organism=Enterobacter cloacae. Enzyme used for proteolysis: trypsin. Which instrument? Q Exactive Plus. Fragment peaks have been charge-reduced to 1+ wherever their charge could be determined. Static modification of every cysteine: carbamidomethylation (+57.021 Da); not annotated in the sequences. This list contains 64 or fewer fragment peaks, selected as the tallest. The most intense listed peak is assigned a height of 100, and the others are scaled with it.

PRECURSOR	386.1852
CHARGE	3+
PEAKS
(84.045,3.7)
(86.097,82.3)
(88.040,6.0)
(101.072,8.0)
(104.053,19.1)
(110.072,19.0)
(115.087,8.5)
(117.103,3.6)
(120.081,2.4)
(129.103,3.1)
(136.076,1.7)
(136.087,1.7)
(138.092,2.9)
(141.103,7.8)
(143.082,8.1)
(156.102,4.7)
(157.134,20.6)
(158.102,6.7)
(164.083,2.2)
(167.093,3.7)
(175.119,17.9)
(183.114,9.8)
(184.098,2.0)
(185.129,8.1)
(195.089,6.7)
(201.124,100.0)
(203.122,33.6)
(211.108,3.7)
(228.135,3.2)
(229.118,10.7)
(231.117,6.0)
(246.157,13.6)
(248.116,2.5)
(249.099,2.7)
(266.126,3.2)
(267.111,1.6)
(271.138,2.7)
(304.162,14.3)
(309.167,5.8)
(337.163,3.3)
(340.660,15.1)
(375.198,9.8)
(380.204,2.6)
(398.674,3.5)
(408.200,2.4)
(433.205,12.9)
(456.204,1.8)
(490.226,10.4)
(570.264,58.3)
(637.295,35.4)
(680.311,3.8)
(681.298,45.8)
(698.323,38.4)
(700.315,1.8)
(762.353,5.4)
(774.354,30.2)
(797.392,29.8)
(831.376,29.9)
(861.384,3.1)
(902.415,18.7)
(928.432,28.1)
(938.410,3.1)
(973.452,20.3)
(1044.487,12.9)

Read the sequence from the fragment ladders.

Precursor: m/z 386.1852; charge: 3+; neutral mass: 1155.534 Da.

The y ions, taken from the C-terminus, build up from water plus a proton (19.018):
y1 175.119: +156.101 = R
y2 304.162: +129.043 = E
y3 433.205: +129.043 = E
y4 570.264: +137.059 = H
y5 698.323: +128.059 = Q
y6 797.392: +99.069 = V
y7 928.432: +131.040 = M
Going from the last y ion to the whole peptide (MH+): 228.11 = possibly D + L/I, or E + V, or M + P (order not shown)

Together the steps give [gap 228.11]MVQHEER, with each open stretch written as its mass.

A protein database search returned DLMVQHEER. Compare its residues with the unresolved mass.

- DL: calculated 228.111, observed 228.11
Peptide mass: 1155.534 Da (calculated).

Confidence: 99%
Explained peaks:
mz,ion
201.124,a2
86.097,imm(L/I)
570.264,y4
681.298,y5-NH3
698.323,y5
203.122,int(MV-CO)
797.392,y6
928.432,y7
104.053,imm(M)
110.072,imm(H)
175.119,y1
340.660,y5-H2O 2+
304.162,y2
433.205,y3
229.118,b2
101.072,imm(Q)
88.040,a1
231.117,int(MV)
680.311,y5-H2O
84.045,imm(E-H2O)
211.108,b2-H2O
266.126,int(QH)
228.135,int(VQ)
249.099,int(HE-H2O)
456.204,y7-NH3 2+
267.111,int(HE)